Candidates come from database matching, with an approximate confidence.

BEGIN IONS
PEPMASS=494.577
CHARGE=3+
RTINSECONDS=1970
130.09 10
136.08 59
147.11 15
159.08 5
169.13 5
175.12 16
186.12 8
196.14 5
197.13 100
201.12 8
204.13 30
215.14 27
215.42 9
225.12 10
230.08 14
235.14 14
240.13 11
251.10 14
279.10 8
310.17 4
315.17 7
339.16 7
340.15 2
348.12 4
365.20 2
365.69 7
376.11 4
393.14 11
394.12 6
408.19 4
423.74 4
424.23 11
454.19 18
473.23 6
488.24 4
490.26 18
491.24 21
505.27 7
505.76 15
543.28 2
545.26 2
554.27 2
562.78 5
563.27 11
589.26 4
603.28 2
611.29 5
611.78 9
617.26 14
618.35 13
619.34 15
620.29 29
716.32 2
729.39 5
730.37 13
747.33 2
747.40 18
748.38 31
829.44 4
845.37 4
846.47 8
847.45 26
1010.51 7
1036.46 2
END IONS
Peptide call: Q[Deamidated]INDYVEKGTQ[Deamidated]GK
Reliability: 0.98
PTMs: deamidation on Q1 and deamidation on Q11; Elemental formula: C63H100N16O25; Calculated mass: 1480.7046 Da; Observed mass: 1480.709 Da; Order taken from the database: Q1-I2, G9-Q11
What each peak is: 130.09 (y1-NH3) | 136.08 (immonium Y) | 147.11 (y1) | 159.08 (int GT) | 186.12 (y2-H2O) | 204.13 (y2) | 215.14 (a2) | 225.12 (b2-H2O) | 230.08 (int ND) | 251.10 (int DY-CO) | 279.10 (int DY) | 310.17 (y6^2+) | 315.17 (y3-H2O) | 339.16 (b3-H2O) | 340.15 (b3-NH3) | 365.69 (y7-H2O^2+) | 393.14 (int NDY) | 424.23 (y8^2+) | 454.19 (b4-H2O) | 473.23 (y5-H2O) | 491.24 (y5) | 505.76 (y9^2+) | 554.27 (y10-H2O^2+) | 563.27 (y10^2+) | 611.29 (y11-H2O^2+) | 611.78 (y11-NH3^2+) | 617.26 (b5-H2O) | 619.34 (y6) | 620.29 (y11^2+) | 716.32 (b6-H2O) | 730.37 (y7-H2O) | 748.38 (y7) | 829.44 (y8-H2O) | 845.37 (b7-H2O) | 847.45 (y8) | 1010.51 (y9)

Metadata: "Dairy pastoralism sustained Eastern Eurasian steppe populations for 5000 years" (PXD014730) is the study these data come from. enzyme=trypsin. Spectrometer: Q Exactive.